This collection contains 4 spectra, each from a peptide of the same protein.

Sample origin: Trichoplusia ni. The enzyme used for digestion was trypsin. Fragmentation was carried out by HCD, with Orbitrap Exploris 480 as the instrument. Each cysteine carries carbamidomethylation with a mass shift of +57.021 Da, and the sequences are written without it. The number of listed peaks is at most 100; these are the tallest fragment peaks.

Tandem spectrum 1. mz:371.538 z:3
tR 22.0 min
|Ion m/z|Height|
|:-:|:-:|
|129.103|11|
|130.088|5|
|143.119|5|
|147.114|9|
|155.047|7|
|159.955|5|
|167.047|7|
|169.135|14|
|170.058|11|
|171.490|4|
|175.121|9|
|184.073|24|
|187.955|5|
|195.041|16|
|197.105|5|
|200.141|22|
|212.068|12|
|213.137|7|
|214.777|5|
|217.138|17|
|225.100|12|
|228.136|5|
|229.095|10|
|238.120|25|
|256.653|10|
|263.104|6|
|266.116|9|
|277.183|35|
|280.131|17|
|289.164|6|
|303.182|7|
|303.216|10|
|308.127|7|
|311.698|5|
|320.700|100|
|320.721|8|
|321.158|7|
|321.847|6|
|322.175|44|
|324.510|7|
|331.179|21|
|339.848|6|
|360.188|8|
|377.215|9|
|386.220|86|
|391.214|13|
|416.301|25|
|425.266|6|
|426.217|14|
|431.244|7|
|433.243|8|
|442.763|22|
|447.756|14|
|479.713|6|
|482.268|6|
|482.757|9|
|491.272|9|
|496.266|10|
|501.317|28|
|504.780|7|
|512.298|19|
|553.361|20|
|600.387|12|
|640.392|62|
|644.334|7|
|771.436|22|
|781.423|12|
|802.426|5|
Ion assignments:
ion	m/z
y1+	147.114
y2+	303.216
y3+	416.301
y4+	553.361
y4++	277.183
y5+	640.392
y5++	320.700
y6+	771.436
y6++	386.220
y7++	442.763
b2+	229.095
y1-H2O+	129.103
y1-NH3+	130.088
y3-NH3++	200.141
y5-H2O++	311.698
y6-H2O++	377.215
y8-NH3++	491.272
b2-NH3+	212.068
int SH-CO	197.105
int SH	225.100
int NL	228.136
Suggested sequence: NNLMSHIRK 0.99

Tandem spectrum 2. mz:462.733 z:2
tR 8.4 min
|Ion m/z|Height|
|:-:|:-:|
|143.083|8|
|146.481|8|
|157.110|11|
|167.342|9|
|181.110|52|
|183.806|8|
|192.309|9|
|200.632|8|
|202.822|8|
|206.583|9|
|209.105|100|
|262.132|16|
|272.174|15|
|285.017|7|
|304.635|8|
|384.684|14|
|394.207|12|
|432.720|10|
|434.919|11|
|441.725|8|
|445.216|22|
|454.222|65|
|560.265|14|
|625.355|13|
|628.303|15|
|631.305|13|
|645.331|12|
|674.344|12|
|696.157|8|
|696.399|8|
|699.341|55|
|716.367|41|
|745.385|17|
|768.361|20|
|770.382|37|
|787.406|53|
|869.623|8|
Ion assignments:
ion	m/z
y2+	272.174
y5+	645.331
y6+	716.367
y7+	787.406
y7++	394.207
b2+	209.105
y1-H2O+	157.110
y5-NH3+	628.303
y6-NH3+	699.341
y7-NH3+	770.382
b3-H2O+	262.132
a2+	181.110
precursor-NH3++	454.222
int AA	143.083
Suggested sequence: HAAGCRPR 0.95

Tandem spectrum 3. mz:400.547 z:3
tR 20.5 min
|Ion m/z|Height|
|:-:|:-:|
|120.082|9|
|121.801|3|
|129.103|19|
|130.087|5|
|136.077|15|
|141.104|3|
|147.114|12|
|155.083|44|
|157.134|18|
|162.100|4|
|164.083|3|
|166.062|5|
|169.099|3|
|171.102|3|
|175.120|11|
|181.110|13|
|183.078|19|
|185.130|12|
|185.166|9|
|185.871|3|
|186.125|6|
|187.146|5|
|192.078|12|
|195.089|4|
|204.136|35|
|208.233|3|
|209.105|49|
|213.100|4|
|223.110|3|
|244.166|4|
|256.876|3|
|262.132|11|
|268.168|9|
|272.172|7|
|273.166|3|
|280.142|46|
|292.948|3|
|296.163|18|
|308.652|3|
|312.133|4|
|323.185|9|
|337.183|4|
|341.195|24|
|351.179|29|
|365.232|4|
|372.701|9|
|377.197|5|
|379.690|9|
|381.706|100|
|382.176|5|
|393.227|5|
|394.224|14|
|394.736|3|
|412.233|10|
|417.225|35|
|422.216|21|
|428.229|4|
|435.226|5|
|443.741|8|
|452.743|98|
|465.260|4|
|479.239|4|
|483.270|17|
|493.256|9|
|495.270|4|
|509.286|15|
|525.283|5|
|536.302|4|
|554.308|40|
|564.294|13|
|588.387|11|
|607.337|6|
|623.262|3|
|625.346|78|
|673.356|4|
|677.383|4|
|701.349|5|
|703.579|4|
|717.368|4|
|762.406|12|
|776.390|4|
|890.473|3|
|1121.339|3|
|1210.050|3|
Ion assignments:
ion	m/z
y1+	147.114
y2+	204.136
y3+	341.195
y3++	171.102
y4+	412.233
y5+	483.270
y6+	554.308
y7+	625.346
y8+	762.406
y8++	381.706
y9++	417.225
y10++	452.743
y11++	509.286
b2+	183.078
b3+	296.163
b8+	717.368
y1-H2O+	129.103
y1-NH3+	130.087
y2-H2O+	186.125
y3-H2O+	323.185
y4-H2O+	394.224
a2+	155.083
a3+	268.168
int AL-CO	157.134
int AH-CO	181.110
int AL	185.130
int HG	195.089
int AH	209.105
int AAH	280.142
int AAHA	351.179
int LAAH	393.227
Suggested sequence: (-17.03)-QALAAHAAAAHGK 0.99

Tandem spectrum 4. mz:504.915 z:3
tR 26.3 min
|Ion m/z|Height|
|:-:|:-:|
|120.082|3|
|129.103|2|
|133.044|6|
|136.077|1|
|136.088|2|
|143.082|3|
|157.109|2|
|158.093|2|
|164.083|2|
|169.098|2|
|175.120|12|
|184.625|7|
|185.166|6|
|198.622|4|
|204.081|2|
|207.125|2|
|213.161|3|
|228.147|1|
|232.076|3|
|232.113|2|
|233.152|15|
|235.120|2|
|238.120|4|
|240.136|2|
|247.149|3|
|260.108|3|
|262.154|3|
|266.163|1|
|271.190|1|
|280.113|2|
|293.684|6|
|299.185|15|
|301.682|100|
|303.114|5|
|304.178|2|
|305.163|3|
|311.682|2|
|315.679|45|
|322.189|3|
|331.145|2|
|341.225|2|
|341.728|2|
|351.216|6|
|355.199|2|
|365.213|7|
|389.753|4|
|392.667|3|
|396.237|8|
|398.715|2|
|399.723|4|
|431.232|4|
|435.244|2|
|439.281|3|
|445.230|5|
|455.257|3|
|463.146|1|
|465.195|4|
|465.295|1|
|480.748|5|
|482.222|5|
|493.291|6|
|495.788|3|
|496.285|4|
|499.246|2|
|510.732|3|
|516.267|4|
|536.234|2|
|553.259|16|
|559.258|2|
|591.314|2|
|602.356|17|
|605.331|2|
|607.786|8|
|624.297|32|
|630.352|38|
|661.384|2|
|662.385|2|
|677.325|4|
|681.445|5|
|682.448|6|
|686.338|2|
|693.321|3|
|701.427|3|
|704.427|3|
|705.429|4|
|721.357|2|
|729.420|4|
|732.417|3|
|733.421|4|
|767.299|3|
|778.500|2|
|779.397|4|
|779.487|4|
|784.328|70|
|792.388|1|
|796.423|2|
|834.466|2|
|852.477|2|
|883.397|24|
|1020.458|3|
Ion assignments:
ion	m/z
y1+	175.120
y2+	322.189
y3+	482.222
y4+	553.259
y5+	624.297
y6+	784.328
y6++	392.667
y7+	883.397
y8+	1020.458
y8++	510.732
y9++	559.258
y10++	607.786
y12++	721.357
b2+	143.082
b3+	299.185
b4+	396.237
b4++	198.622
b5+	493.291
b5++	247.149
b6+	630.352
b6++	315.679
b7+	729.420
b7++	365.213
b8++	445.230
b9++	480.748
b10++	516.267
y1-H2O+	157.109
y1-NH3+	158.093
y2-H2O+	304.178
y2-NH3+	305.163
y3-NH3+	465.195
y4-NH3+	536.234
y6-NH3+	767.299
y11-NH3++	677.325
a3+	271.190
a5+	465.295
a6+	602.356
a7+	701.427
precursor-NH3+++	499.246
int CA-CO	204.081
int PH-CO	207.125
int AR	228.147
int CA	232.076
int VC-CO	232.113
int PH	235.120
int VC	260.108
int CAA	303.114
int VCA	331.145
int RPP	351.216
int CAAC	463.146
immonium F	120.082
immonium C(cam)	133.044
Suggested sequence: AARPPHVCAACFR 0.99

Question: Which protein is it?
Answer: GDNF-inducible zinc finger protein 1-like (LOC113495557, A0A7E5VP96).

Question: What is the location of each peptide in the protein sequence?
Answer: HAAGCRPR (222-229), QALAAHAAAAHGK (241-253), AARPPHVCAACFR (254-266), NNLMSHIRK (302-310).

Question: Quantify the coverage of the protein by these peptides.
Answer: Of 411 residues, they cover 43 (10%).